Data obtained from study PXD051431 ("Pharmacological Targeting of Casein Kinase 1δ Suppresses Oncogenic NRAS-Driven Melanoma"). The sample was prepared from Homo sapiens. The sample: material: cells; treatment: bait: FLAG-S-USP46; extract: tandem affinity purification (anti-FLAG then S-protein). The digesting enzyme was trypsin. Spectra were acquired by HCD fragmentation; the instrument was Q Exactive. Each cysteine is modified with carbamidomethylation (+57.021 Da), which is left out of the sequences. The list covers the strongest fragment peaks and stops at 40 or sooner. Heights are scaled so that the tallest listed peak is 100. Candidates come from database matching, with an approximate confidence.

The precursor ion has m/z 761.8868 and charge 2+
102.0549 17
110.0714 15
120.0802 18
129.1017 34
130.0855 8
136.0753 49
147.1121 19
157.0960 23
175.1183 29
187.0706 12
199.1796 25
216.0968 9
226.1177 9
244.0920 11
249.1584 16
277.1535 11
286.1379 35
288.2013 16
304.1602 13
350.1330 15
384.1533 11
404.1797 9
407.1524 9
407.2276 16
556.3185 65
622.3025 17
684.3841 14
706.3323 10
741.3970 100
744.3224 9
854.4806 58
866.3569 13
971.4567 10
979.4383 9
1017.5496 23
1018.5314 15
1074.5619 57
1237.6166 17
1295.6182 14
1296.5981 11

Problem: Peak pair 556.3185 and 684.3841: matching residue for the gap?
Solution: For a gap of 128.0656, the match is glutamine (Q), with residue mass 128.0586.

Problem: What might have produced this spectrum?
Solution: VGEYGYLGQPNAVR
Confidence in the match: almost certain

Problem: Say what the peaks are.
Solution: E immonium 102.0549 | a2 129.1017 | Y immonium 136.0753 | b2 157.0960 | y1 175.1183 | int GE 187.0706 | int QP 226.1177 | int YL-28 249.1584 | int YL 277.1535 | b3 286.1379 | int GEY 350.1330 | int YGY 384.1533 | int GEYG 407.1524 | y5 556.3185 | y6 684.3841 | y7 741.3970 | y8 854.4806 | y9 1017.5496 | y10 1074.5619 | y11 1237.6166